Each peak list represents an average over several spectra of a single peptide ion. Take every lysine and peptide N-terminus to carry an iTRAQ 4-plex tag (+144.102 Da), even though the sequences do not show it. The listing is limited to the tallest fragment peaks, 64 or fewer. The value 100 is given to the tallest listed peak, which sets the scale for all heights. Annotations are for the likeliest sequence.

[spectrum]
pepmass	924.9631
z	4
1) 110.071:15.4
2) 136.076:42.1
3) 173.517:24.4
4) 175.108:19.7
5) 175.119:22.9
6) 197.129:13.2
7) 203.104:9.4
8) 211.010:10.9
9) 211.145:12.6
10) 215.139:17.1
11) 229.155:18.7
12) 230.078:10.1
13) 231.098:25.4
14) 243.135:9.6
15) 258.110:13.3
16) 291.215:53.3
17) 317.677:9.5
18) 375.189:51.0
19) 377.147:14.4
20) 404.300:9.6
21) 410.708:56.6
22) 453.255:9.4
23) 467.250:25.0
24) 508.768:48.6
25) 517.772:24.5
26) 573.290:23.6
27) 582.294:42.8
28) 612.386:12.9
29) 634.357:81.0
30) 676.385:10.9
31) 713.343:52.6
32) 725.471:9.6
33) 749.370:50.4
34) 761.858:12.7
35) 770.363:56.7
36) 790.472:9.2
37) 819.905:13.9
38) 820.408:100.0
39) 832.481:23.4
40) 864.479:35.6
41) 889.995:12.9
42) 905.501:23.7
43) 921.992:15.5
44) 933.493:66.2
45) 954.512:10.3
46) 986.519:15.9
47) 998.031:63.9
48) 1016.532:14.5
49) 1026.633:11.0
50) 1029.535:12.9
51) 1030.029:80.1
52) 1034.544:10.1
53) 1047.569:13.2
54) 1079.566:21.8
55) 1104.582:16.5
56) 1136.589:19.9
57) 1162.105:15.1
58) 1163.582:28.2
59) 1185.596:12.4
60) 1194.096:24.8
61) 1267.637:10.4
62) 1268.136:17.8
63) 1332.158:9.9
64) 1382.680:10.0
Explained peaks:
175.119,y1
676.385,y5
864.479,y13^2
921.992,y14^2
986.519,y15^2
1030.029,y16^2
1079.566,y17^2
1136.589,y18^2
1194.096,y19^2
1267.637,y20^2
1332.158,y21^2
1382.680,y22^2
317.677,b4^2
749.370,b5
375.189,b5^2
820.408,b6
410.708,b6^2
933.493,b7
467.250,b7^2
1034.544,b8
517.772,b8^2
1163.582,b9
582.294,b9^2
713.343,b11^2
770.363,b12^2
819.905,b13^2
612.386,y5-CH4SO
725.471,y6-CH4SO
1026.633,y9-CH4SO
832.481,y13-CH4SO^2
889.995,y14-CH4SO^2
954.512,y15-CH4SO^2
998.031,y16-CH4SO^2
1047.569,y17-CH4SO^2
1104.582,y18-CH4SO^2
1162.105,y19-CH4SO^2
1185.596,y19-NH3^2
1016.532,b8-H2O
508.768,b8-H2O^2
573.290,b9-H2O^2
761.858,b12-NH3^2
905.501,a7
197.129,IT-H2O internal
203.104,TE-CO internal
215.139,IT internal
230.078,DN internal
231.098,TE internal
377.147,FDN internal
136.076,immonium Y
1268.136,y20^2 isotope
Suggested sequence: RAFDDAITEFDNVSEDSYKDSTLIM(+15.99)QLLR
Conf.: very high, 99%
Cleavages seen: 15 of 28
Protein match: 14-3-3 protein I (14-3-3I, C0H4V6)
Species: Plasmodium falciparum
Order not shown by the fragments: R1-D4, S17-I24, M25-L28

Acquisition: Taxonomy: Plasmodium falciparum. Fragmentation = HCD.